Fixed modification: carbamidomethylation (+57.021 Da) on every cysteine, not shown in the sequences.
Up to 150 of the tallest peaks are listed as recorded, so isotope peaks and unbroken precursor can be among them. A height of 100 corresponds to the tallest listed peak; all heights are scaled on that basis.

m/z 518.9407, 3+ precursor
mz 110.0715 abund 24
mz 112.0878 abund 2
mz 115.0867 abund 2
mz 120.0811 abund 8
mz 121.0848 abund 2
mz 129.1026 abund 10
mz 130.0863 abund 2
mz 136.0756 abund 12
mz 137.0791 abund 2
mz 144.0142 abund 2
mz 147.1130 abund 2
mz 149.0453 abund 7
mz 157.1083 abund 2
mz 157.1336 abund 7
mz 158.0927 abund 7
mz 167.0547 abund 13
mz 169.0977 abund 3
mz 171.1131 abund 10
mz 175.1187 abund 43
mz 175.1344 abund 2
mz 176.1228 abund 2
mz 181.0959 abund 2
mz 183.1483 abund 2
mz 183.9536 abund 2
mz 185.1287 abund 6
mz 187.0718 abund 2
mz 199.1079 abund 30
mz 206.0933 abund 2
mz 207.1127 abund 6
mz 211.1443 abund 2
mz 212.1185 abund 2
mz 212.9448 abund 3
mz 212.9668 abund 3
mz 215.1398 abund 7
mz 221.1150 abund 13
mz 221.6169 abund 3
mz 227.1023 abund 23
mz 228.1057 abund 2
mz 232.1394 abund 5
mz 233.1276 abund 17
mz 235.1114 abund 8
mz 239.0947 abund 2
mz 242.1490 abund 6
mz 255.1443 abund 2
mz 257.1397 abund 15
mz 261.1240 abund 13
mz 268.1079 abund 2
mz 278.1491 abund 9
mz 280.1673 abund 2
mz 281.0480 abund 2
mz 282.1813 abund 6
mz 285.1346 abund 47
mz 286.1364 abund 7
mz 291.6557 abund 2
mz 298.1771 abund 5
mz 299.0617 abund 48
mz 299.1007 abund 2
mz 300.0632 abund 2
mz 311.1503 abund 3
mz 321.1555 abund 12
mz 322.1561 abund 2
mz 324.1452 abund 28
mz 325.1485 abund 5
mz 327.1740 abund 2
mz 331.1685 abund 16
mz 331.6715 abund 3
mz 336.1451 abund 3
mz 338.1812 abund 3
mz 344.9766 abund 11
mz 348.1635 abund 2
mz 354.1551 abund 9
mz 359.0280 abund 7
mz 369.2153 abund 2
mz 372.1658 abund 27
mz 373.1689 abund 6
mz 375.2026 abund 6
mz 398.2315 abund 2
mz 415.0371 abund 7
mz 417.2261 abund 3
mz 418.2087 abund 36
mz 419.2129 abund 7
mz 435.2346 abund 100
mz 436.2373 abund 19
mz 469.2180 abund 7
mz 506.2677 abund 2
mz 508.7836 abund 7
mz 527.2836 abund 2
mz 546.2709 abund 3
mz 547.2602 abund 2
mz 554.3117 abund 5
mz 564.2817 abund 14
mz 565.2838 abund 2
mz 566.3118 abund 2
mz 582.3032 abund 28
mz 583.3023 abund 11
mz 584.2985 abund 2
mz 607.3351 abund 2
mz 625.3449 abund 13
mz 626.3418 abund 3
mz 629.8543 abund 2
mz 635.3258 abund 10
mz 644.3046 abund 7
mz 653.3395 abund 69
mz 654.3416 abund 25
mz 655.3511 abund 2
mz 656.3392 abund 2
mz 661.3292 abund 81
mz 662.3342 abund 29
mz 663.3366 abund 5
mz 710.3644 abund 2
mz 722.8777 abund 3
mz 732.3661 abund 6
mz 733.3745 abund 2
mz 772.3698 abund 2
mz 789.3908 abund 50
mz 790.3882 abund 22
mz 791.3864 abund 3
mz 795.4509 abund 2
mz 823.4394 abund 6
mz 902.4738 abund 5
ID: HFSPLAIGAPEPYR
Estimated probability: 0.99
Modified residues: none; Theoretical neutral mass: 1553.7991 Da; Explained intensity: 79%; Bonds covered: 12 of 13; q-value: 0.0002
Labelled peaks: H immonium = 110.0715; R-17 immonium = 112.0878; F immonium = 120.0811; F immonium isotope = 121.0848; Y immonium = 136.0756; Y immonium isotope = 137.0791; y1-18 = 157.1083; LA-28 internal = 157.1336; y1-17 = 158.0927; AP internal = 169.0977; IG internal = 171.1131; y1 = 175.1187; y1 isotope = 176.1228; PL-28 internal = 183.1483; LA internal = 185.1287; PE-28 internal = 199.1079; PL internal = 211.1443; PE internal = 227.1023; PE internal isotope = 228.1057; PY-28 internal = 233.1276; b4^2+ = 235.1114; AIG internal = 242.1490; a2 = 257.1397; PY internal = 261.1240; SPL-18 internal = 280.1673; PLA internal = 282.1813; b2 = 285.1346; b2 isotope = 286.1364; b5^2+ = 291.6557; SPL internal = 298.1771; y2-17 = 321.1555; y2-17 isotope = 322.1561; b6^2+ = 327.1740; y5^2+ = 331.1685; y5^2+ isotope = 331.6715; y2 = 338.1812; b3-18 = 354.1551; SPLA internal = 369.2153; b3 = 372.1658; b3 isotope = 373.1689; y3-18 = 417.2261; y3-17 = 418.2087; y3-17 isotope = 419.2129; y3 = 435.2346; y3 isotope = 436.2373; b4 = 469.2180; y4-18 = 546.2709; a5 = 554.3117; y4 = 564.2817; y4 isotope = 565.2838; b5 = 582.3032; b5 isotope = 583.3023; a6 = 625.3449; b6-18 = 635.3258; y5-17 = 644.3046; b6 = 653.3395; b6 isotope = 654.3416; b6 2nd isotope = 655.3511; y5 = 661.3292; y5 isotope = 662.3342; y5 2nd isotope = 663.3366; y6 = 732.3661; y6 isotope = 733.3745; y7 = 789.3908; y7 isotope = 790.3882; y7 2nd isotope = 791.3864; a8 = 795.4509; b8 = 823.4394; y8 = 902.4738

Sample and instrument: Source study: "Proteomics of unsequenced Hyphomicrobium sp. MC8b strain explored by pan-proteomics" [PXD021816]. Origin (species): Hyphomicrobium sp. MC8b. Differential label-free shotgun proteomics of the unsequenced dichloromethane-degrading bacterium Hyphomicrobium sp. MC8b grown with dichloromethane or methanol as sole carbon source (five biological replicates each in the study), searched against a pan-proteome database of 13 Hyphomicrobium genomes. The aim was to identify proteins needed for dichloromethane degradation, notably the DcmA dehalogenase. Conditions of this sample: strain: MC8b; material: cells; medium: mineral minimal medium; time: exponential phase; genome: PRJEB40967. The protein sample was treated with trypsin for digestion. The peptides were measured on Q Exactive HF.